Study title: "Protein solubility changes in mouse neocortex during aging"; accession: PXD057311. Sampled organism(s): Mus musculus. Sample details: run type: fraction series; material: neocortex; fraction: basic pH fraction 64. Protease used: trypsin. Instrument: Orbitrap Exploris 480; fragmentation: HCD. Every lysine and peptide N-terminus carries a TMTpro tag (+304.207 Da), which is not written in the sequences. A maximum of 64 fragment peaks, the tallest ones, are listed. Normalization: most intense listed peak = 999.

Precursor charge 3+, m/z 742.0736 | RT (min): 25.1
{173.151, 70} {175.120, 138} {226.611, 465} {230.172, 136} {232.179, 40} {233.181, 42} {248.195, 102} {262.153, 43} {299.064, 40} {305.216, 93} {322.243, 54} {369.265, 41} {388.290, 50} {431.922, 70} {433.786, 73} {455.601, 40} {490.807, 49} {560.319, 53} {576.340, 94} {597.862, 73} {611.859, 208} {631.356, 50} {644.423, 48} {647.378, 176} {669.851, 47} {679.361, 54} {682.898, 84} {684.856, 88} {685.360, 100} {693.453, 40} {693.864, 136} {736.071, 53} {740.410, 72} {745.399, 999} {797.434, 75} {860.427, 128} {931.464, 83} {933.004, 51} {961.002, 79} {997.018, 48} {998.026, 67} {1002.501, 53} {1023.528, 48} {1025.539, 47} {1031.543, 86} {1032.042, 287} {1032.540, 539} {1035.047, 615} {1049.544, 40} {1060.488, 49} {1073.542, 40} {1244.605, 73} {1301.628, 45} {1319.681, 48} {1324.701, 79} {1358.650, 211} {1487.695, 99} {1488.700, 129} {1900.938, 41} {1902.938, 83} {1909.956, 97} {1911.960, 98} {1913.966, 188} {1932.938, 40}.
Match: KEGGGGGAAADGGAGAAVSR
Assignment confidence: very strong, 99%
Also possible: none close
Modified residues: only the fixed ones; Formula: C79[13C]14H156N26[15N]4O32; Calculated mass: 2223.1853 Da; Precursor mass error: +6.1 ppm; Backbone bonds with an ion: 13 of 19; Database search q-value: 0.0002
Peak labels:
{173.151, 70}(?) {175.120, 138}(y1) {226.611, 465}(?) {230.172, 136}(?) {232.179, 40}(?) {233.181, 42}(?) {248.195, 102}(?) {262.153, 43}(y2) {299.064, 40}(?) {305.216, 93}(intact tag) {322.243, 54}(?) {369.265, 41}(b1(2+)) {388.290, 50}(?) {431.922, 70}(?) {433.786, 73}(b2(2+)) {455.601, 40}(?) {490.807, 49}(b4(2+)) {560.319, 53}(y6) {576.340, 94}(b7(2+)) {597.862, 73}(?) {611.859, 208}(b8(2+)) {631.356, 50}(y7) {644.423, 48}(?) {647.378, 176}(b9(2+)) {669.851, 47}(?) {679.361, 54}(?) {682.898, 84}(b10(2+)) {684.856, 88}(?) {685.360, 100}(?) {693.453, 40}(?) {693.864, 136}(?) {736.071, 53}(precursor-H2O(3+)) {740.410, 72}(b11(2+)) {745.399, 999}(y9) {797.434, 75}(b13(2+)) {860.427, 128}(y10) {931.464, 83}(y11) {933.004, 51}(?) {961.002, 79}(?) {997.018, 48}(?) {998.026, 67}(?) {1002.501, 53}(y12) {1023.528, 48}(?) {1025.539, 47}(?) {1031.543, 86}(?) {1032.042, 287}(?) {1032.540, 539}(?) {1035.047, 615}(?) {1049.544, 40}(?) {1060.488, 49}(?) {1073.542, 40}(y13) {1244.605, 73}(y16) {1301.628, 45}(y17) {1319.681, 48}(?) {1324.701, 79}(?) {1358.650, 211}(y18) {1487.695, 99}(y19) {1488.700, 129}(y19 13C) {1900.938, 41}(?) {1902.938, 83}(?) {1909.956, 97}(?) {1911.960, 98}(?) {1913.966, 188}(?) {1932.938, 40}(?).